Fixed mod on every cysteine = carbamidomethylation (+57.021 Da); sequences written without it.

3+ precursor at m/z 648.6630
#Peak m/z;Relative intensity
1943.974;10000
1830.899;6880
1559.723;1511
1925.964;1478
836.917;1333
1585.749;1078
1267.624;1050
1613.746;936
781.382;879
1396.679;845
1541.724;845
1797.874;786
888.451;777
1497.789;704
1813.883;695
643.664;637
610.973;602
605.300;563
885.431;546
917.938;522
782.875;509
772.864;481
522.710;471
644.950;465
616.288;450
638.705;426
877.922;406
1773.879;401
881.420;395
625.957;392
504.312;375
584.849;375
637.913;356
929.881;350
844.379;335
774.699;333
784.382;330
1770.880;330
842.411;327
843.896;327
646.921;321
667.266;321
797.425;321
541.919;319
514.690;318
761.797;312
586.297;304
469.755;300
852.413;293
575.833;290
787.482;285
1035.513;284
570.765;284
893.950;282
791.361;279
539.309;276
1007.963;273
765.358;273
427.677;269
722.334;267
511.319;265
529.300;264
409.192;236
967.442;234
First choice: no confident match
Measured neutral mass: 1942.967 Da

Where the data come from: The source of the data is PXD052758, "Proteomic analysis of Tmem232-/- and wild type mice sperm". Organism of origin: Mus musculus. The sample: material: sperm from caudal epididymis; time: 8 weeks old; multiplexed genotypes: Tmem232 knockout and wild type. The peptides come from proteins digested with trypsin. Analysis was carried out on timsTOF Pro. Fragment peaks have been charge-reduced to 1+ wherever their charge could be determined.